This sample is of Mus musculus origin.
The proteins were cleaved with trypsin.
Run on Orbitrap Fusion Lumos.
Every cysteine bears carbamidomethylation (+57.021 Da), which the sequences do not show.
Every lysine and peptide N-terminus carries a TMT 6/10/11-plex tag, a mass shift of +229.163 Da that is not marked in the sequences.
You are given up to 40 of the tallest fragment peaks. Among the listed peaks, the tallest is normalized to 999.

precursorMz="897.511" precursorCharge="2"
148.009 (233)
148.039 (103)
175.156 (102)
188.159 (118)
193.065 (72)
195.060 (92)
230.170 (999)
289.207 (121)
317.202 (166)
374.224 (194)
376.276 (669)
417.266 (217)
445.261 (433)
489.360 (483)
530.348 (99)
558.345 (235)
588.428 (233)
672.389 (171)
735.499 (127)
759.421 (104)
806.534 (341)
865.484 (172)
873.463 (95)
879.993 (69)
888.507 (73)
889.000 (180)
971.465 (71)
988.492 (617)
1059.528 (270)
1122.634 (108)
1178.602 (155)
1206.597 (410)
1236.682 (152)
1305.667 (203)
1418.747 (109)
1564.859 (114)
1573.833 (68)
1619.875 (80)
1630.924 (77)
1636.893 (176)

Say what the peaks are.
230.170,intact tag
376.276,y1
988.492,b8
489.360,y2
445.261,b3
1206.597,b10
806.534,y5
1059.528,b9
558.345,b4
588.428,y3
417.266,a3
1305.667,b11
374.224,b2
889.000,parent-NH3++
672.389,b5
317.202,b1
1178.602,a10
1236.682,y9
735.499,y4
289.207,a1
1418.747,b12
1122.634,y8
759.421,b6
530.348,a4
873.463,b7
888.507,parent-H2O++
971.465,b8-NH3

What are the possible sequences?
- SGALNSNDAFVLK [high, 99%]

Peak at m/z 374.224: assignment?
It is b2 at m/z 374.224: the first 2 residues (SG), charge 1+.

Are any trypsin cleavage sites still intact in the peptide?
No missed sites.

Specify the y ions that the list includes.
y1, y2, y3, y4, y5, y8 and y9.